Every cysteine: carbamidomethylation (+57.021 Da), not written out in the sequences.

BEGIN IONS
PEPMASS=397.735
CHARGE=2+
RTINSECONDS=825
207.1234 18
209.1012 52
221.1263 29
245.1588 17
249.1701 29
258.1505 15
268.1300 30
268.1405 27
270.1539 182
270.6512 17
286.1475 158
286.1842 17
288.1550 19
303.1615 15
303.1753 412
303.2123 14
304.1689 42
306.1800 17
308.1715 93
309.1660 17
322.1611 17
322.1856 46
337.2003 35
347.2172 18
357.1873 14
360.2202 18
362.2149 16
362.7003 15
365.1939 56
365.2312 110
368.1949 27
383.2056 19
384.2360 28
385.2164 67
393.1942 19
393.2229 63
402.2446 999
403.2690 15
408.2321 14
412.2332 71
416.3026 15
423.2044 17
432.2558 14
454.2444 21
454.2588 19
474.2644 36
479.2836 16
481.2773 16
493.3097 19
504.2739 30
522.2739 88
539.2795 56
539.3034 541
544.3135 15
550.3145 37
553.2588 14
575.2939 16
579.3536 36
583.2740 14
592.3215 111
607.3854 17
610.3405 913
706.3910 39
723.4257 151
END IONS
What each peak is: 209.1012 AH internal, 270.1539 y5 2+, 286.1475 y3-NH3, 303.1753 y3, 308.1715 AHV internal, 322.1856 LAH internal, 362.2149 y7 2+, 365.1939 AHVG internal, 365.2312 a4, 384.2360 y4-H2O, 385.2164 y4-NH3, 393.2229 b4, 402.2446 y4, 522.2739 y5-NH3, 539.3034 y5, 610.3405 y6, 706.3910 y7-NH3, 723.4257 y7
Proposed peptide: ALAHVGAR
Certainty: 99%
Runners-up: none in contention
Chemical formula: C34H59N13O9
Theoretical neutral mass: 793.4559 Da
Cleavages seen: 5 of 7
Source protein: Carbamoyl phosphate synthase small chain (carA, Q9A4J7)
Protein positions: 217-224

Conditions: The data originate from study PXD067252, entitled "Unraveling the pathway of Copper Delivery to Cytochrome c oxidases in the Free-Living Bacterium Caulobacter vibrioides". The sample material stems from Caulobacter vibrioides NA1000. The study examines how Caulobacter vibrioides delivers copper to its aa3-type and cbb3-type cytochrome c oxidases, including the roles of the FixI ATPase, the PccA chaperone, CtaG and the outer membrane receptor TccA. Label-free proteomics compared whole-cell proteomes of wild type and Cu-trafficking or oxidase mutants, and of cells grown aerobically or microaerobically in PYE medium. The sample: strain: NA1000; material: whole cells. Peptides were produced with trypsin as the protease. Which instrument? timsTOF Pro.